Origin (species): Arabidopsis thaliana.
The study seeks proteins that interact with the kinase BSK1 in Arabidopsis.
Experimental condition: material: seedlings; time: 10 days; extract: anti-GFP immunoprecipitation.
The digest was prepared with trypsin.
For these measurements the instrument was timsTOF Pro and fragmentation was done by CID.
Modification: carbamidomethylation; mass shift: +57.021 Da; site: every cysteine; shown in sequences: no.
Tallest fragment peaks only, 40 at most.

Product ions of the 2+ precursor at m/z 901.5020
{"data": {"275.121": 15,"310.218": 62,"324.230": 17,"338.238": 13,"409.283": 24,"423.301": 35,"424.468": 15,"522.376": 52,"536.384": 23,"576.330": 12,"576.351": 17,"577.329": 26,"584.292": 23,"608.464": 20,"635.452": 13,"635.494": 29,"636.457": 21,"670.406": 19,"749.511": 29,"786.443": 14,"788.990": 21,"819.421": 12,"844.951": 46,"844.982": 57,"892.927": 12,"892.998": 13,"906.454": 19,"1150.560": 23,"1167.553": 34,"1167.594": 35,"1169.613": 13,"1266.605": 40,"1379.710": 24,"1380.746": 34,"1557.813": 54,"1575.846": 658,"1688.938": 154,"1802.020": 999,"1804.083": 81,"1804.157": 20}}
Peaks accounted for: y4 (576.330); y6 (819.421); y7 (906.454); y9 (1167.553); y9++ (584.292); y10 (1266.605); y11 (1379.710); y13 (1575.846); y14 (1688.938); y14++ (844.951); b3 (324.230); b4 (423.301); b5 (536.384); b6 (635.452); b7 (749.511); y13-H2O (1557.813); parent-NH3++ (892.998); parent (1802.020); int. PVIV (409.283)
Putative peptide: ILPVIVNFSQDKSWR
Confidence: 99%
Formula: C84H132N22O22
Share of listed intensity explained: 79%
Bonds covered: 10 of 14